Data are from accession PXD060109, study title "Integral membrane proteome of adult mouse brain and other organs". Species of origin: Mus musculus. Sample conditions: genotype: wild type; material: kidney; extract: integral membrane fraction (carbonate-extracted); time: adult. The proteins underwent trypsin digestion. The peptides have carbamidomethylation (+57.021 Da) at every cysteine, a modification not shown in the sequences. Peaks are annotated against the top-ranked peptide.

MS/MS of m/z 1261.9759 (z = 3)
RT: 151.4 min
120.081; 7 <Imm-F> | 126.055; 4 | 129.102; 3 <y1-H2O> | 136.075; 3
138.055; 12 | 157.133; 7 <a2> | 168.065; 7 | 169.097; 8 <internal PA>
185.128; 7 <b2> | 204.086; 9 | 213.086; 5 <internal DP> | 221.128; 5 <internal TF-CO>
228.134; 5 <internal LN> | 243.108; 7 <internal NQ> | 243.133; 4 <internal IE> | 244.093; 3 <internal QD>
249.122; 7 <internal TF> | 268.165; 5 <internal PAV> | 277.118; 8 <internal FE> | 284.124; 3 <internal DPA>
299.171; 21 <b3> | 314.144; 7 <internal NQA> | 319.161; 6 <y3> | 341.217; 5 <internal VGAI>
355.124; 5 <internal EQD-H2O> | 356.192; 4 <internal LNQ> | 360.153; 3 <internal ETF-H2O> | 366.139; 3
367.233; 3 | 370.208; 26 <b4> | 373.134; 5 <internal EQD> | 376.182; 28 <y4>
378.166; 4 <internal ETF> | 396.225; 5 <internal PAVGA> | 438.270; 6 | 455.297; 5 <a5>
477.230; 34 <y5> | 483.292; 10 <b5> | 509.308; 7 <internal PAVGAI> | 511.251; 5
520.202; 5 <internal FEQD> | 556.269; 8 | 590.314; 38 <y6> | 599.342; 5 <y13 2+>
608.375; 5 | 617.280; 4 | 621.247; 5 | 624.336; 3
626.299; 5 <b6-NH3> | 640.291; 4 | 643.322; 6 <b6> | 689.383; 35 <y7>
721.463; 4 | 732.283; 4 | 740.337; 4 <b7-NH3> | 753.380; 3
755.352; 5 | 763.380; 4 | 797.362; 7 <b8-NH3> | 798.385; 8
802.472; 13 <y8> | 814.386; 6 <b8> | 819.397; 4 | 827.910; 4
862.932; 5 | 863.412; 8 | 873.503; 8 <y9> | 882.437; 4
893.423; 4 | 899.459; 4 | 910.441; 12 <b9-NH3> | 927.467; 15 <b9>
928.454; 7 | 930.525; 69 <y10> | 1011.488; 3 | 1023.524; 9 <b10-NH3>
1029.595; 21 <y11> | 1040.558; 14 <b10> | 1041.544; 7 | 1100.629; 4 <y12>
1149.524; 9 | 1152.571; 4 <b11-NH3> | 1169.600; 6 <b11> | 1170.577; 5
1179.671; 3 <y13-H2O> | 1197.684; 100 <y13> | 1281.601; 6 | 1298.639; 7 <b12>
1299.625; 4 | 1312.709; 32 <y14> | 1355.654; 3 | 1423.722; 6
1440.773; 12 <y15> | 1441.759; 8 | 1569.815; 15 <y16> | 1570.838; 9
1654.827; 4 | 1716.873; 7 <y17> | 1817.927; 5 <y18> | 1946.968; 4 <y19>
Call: ALNALCNGLIEELNQALETFEQDPAVGAIVLTGGDK (99%)
Share of listed intensity explained: 78%; Cleavages seen: 27 of 35; Order not shown by the fragments: A1-L2, N7-G8, L13-L17, G34-K36